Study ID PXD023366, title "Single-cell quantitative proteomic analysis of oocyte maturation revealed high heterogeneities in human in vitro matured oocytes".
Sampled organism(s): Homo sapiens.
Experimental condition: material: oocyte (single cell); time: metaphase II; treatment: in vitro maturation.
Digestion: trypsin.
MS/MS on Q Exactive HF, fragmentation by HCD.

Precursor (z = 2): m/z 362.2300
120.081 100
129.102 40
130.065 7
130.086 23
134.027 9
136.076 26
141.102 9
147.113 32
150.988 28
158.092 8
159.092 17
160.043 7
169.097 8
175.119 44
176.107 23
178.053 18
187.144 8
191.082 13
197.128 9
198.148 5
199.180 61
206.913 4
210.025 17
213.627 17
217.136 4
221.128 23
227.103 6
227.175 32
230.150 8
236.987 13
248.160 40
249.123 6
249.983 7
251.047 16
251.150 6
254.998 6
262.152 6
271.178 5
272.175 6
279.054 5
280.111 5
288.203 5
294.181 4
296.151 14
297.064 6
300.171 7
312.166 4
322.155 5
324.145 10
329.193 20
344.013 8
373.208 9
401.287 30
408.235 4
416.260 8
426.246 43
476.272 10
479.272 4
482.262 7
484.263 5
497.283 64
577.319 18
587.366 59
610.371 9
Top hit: LLAPPGR (98%)
Chemical formula: C33H58N10O8; Calculated mass: 722.4439 Da; Precursor error: +2.1 ppm; Explained intensity: 28%; Bond coverage: 5 of 6; Precursor neutral mass: 722.445 Da; Order taken from the database: P5-G6
Explained peaks: 158.092 y1-NH3, 175.119 y1, 199.180 a2, 213.627 y4²⁺, 227.175 b2, 312.166 y3-NH3, 329.193 y3, 408.235 y4-H2O, 426.246 y4, 497.283 y5, 610.371 y6